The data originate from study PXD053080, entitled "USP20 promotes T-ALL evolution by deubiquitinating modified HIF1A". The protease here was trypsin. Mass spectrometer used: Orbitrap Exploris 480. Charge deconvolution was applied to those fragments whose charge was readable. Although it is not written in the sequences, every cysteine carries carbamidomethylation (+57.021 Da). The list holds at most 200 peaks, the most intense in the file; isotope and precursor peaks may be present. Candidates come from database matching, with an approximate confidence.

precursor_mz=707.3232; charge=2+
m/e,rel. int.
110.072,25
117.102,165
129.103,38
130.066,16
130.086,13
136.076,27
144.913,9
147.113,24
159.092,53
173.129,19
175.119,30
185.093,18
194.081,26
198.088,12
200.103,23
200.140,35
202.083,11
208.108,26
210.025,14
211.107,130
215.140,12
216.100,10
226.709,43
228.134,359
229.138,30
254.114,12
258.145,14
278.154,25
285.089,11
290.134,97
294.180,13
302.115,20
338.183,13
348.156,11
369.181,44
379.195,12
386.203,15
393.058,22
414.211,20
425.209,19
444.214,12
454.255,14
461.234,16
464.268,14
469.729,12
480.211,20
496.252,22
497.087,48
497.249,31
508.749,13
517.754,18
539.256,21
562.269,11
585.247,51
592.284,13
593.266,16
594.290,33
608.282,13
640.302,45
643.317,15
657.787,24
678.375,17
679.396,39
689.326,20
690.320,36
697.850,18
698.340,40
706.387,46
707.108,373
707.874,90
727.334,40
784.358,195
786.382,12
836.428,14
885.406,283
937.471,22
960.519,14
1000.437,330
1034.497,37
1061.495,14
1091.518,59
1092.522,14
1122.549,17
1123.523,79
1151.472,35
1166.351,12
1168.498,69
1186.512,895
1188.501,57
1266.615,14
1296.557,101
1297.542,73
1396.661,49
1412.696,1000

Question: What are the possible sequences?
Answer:
1. VQWDTGSTNSYR (confident)

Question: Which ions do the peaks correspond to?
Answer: y1 175.119, y2 338.183, y3 425.209, y4 539.256, y5 640.302, y6 727.334, y7 784.358, y8 885.406, y9 1000.437, y10 1186.512, y11²⁺ 657.787, b2 228.134, b3 414.211, y10-H2O 1168.498, y10-NH3²⁺ 585.247, y11-H2O 1296.557, y11-NH3 1297.542, b2-NH3 211.107, a2 200.140, int TN-H2O 198.088, int NS 202.083, int TN 216.100, int WD 302.115, Imm-Y 136.076, Imm-W 159.092, b2+i 229.138

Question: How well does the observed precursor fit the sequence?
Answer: By calculation the m/z is 707.3233, which means an error of -0.1 ppm.